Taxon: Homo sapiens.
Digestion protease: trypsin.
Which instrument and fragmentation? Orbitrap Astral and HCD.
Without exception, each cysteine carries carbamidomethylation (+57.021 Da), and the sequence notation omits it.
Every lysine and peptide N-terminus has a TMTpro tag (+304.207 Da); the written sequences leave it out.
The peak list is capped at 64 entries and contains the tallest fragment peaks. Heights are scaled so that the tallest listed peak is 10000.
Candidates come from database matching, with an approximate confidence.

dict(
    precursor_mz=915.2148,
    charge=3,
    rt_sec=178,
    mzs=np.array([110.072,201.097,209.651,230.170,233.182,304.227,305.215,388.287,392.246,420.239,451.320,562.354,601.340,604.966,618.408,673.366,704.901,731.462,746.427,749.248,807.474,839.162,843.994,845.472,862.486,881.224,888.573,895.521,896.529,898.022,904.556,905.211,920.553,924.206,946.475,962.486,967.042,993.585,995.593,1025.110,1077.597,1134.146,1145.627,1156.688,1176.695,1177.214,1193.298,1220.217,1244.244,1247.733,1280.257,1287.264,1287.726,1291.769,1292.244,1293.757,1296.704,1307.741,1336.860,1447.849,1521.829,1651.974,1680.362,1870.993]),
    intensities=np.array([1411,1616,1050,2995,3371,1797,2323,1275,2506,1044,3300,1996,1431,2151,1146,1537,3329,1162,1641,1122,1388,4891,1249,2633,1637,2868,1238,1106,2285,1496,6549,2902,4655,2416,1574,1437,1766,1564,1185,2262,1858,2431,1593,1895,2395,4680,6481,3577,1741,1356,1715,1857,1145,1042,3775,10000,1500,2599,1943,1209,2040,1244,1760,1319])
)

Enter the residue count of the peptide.
13 residues in total.

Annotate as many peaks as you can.
451.320 -> y1; 807.474 -> y4; 904.556 -> y5; 1336.860 -> y6; 862.486 -> y9++; 1176.695 -> y12++; 392.246 -> b1; 920.553 -> b8++; 1447.849 -> y7-H2O; 305.215 -> whole tag

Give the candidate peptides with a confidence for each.
1) SPVKEEEKPQEVK, probability 99%